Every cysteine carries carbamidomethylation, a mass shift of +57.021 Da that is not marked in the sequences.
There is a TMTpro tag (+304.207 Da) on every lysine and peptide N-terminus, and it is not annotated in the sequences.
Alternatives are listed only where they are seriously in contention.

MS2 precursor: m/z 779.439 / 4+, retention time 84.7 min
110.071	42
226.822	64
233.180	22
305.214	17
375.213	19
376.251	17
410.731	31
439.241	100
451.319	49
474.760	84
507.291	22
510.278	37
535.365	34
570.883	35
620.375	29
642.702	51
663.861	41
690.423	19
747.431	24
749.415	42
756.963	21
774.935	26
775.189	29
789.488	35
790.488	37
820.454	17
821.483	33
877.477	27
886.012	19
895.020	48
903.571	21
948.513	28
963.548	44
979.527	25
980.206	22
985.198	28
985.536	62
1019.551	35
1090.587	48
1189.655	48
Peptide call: not identified

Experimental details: The proteins had been digested by trypsin. Instrument | Orbitrap Fusion Lumos.